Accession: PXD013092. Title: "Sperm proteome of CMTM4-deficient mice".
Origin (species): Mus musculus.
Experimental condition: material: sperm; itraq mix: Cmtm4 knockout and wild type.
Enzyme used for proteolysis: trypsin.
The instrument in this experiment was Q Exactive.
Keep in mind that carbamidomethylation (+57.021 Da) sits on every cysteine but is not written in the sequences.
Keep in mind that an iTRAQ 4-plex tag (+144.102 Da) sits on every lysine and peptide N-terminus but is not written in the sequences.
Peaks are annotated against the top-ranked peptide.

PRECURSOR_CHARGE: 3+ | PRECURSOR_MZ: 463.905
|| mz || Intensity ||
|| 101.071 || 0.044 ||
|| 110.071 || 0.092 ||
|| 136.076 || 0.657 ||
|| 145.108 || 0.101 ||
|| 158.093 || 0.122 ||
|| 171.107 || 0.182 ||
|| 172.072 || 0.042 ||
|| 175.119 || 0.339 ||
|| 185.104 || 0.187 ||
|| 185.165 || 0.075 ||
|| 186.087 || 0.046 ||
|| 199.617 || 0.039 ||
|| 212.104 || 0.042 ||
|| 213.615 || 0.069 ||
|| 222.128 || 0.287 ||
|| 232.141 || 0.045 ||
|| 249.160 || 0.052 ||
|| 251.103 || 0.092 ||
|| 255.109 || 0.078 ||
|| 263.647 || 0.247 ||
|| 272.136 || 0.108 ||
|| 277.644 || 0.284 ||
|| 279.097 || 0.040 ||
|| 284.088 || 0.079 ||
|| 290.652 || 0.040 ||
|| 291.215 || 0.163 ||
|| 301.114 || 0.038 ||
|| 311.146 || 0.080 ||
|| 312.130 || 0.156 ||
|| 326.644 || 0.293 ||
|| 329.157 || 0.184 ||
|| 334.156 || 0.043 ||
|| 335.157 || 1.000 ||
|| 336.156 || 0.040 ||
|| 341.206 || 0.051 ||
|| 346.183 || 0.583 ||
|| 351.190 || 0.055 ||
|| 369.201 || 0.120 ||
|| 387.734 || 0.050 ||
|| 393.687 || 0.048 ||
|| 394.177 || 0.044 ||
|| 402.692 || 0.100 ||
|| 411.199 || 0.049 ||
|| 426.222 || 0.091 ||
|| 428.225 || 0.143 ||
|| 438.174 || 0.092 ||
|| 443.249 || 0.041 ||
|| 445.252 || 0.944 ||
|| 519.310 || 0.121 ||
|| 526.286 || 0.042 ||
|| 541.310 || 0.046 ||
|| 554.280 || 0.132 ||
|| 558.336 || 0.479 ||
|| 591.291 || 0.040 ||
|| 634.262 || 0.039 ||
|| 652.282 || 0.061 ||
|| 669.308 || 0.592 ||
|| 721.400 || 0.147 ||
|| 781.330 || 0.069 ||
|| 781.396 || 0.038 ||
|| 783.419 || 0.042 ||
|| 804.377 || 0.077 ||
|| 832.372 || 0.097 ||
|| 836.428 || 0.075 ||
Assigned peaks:
* 175.119 = y1 +R
* 346.183 = y3 +GN
* 445.252 = y4 +V
* 558.336 = y5 +L
* 721.400 = y6 +Y
* 836.428 = y7 +D
* 232.141 = b1 +S
* 369.201 = b2 +H
* 185.104 = b2^2
* 426.222 = b3 +G
* 213.615 = b3^2
* 554.280 = b4 +Q
* 277.644 = b4^2
* 669.308 = b5 +D
* 335.157 = b5^2
* 832.372 = b6 +Y
* 158.093 = y1-NH3
* 272.136 = y2-NH3
* 329.157 = y3-NH3
* 428.225 = y4-NH3
* 541.310 = y5-NH3
* 351.190 = b2-H2O
* 652.282 = b5-NH3
* 326.644 = b5-NH3^2
* 341.206 = a2
* 526.286 = a4
* 804.377 = a6
* 172.072 = GN internal
* 186.087 = GQ internal
* 251.103 = DY-CO internal
* 279.097 = DY internal
* 301.114 = GQD internal
* 438.174 = HGQD internal
* 101.071 = immonium Q
* 110.071 = immonium H
* 136.076 = immonium Y
* 145.108 = tag ion
Potential peptides:
#1 SHGQDYLVGNR - 99%
Intensity explained: 77%
Cleavages seen: 9 of 10